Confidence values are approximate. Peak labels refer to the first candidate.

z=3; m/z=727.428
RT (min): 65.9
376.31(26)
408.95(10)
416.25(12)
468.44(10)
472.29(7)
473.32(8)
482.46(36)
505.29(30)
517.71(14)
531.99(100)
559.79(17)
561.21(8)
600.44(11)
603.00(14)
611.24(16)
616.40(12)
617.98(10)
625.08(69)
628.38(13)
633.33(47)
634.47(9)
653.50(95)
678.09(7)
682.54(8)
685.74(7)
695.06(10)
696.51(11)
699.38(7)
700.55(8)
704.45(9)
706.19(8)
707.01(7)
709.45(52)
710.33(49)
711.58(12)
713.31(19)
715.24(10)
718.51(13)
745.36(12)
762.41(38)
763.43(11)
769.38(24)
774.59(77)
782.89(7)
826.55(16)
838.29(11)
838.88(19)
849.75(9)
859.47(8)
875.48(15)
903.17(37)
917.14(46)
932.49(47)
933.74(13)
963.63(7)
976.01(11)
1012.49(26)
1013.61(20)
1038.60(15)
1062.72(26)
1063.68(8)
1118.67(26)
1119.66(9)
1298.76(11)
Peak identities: 376.31 is y1, 505.29 is y2, 633.33 is y3, 762.41 is y4, 875.48 is y5, 932.49 is y6, 1118.67 is y7, 559.79 is y7^2, 408.95 is b4^2, 963.63 is b5, 482.46 is b5^2, 1062.72 is b6, 531.99 is b6^2, 625.08 is b7^2, 653.50 is b8^2, 774.59 is b10^2, 903.17 is b12^2, 745.36 is y4-NH3, 600.44 is y8-H2O^2, 634.47 is y3 M+1, 763.43 is y4 M+1, 1063.68 is b6 M+1, 1119.66 is y7 M+1
Sequence: (tmt)-K(tmt)AASFVWGLEQEK(tmt)
Confidence in the match: very high
Elemental formula: C93[13C]12H165N20[15N]3O26 | Theoretical neutral mass: 2179.2610 Da | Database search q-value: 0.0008 | Source protein: Pro-Pol-dUTPase polyprotein (pro-pol-dUTPase, V9H0W7) | Organism: Mus musculus | Measured neutral mass: 2179.262 Da

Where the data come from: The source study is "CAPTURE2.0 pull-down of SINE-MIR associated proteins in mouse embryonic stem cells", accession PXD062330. The specimen is from Mus musculus. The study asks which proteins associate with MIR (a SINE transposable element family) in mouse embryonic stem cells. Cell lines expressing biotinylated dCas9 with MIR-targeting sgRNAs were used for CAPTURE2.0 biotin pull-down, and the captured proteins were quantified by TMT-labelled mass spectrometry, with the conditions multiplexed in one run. Sample details: strain: embryonic stem cells; material: cells; extract: CAPTURE2.0 biotin pull-down (biotinylated dCas9 with MIR-targeting sgRNAs). The protein sample was treated with trypsin for digestion. The measurements used Orbitrap Eclipse as the mass spectrometer and CID for fragmentation. Fragment masses are of low resolution, good to about 0.5 m/z.